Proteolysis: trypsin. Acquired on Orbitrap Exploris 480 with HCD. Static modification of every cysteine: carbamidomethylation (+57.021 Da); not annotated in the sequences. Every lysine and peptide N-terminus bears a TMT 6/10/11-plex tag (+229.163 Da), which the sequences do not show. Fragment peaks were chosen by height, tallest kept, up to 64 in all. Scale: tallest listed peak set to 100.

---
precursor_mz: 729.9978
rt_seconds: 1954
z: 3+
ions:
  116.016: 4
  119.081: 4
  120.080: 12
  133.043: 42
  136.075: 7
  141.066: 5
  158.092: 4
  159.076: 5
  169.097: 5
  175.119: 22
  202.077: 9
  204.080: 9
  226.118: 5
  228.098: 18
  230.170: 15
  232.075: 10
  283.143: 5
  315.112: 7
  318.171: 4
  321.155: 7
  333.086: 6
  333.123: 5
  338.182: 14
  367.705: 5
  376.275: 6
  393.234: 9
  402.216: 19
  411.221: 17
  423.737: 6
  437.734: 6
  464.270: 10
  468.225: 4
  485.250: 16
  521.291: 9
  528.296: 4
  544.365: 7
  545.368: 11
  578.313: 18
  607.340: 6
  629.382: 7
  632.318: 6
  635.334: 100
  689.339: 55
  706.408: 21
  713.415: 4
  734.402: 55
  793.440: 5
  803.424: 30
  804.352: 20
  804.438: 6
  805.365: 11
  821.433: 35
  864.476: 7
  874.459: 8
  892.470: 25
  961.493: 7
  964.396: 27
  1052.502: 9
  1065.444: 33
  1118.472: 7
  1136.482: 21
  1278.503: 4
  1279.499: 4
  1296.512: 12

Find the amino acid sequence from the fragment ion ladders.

With a charge of 3+, the precursor at m/z 729.9978 amounts to 2186.972 Da as a neutral molecule.

The y ladder begins at 19.018 (water plus a proton) and is read from the C-terminus:
y1 175.119: +156.101 = R
y2 338.182: +163.063 = Y
y3 485.250: +147.068 = F
y4 632.318: +147.068 = F
y5 689.339: +57.021 = G
y7 964.396: +275.057 = a gap that could be C(+57.02) + D
y8 1065.444: +101.048 = T
y9 1136.482: +71.038 = A
y10 1296.512: +160.030 = C(+57.02)
What is left from the last y ion to MH+: 891.47 = a gap of unknown composition

b ions: N-terminus first, starting mass one proton (1.007):
b1 393.234: +392.227 = Y with the terminal +229.16
b2 464.270: +71.036 = A
b3 521.291: +57.021 = G
b4 578.313: +57.022 = G
b5 635.334: +57.021 = G
b6 734.402: +99.068 = V
b7 821.433: +87.031 = S
b8 892.470: +71.037 = A
b9 1052.502: +160.032 = C(+57.02)

These singly charged ions give only part of the sequence: YAGGGVSACAT<275.057>GFFYR.

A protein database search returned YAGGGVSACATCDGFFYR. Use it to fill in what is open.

275.057 Da is C[+57.0215]D, whose residues add up to 275.058.
Total: 2186.972 Da calculated, 2186.972 Da from the precursor.

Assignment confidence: almost certain
Peak assignments:
- b5, 635.334
- b6, 734.402
- y5, 689.339
- imm C(cam), 133.043
- b7, 821.433
- y8, 1065.444
- b7-H2O, 803.424
- y7, 964.396
- b8, 892.470
- y1, 175.119
- y9, 1136.482
- a6, 706.408
- b4, 578.313
- y3, 485.250
- tag ion, 230.170
- y2, 338.182
- imm F, 120.080
- y10, 1296.512
- b2, 464.270
- int. AC, 232.075
- int. AC-CO, 204.080
- b1, 393.234
- b3, 521.291
- b9, 1052.502
- b8-H2O, 874.459
- y9-H2O, 1118.472
- imm Y, 136.075
- y2-NH3, 321.155
- a8, 864.476
- int. CAT-H2O, 315.112
- y4, 632.318
- a5, 607.340
- int. CDG, 333.086
- a7, 793.440
- int. CAT, 333.123
- int. SA, 159.076
- int. SA-H2O, 141.066
- y3-NH3, 468.225
- y10-H2O iso1, 1279.499
- y1-NH3, 158.092
- y10-H2O, 1278.503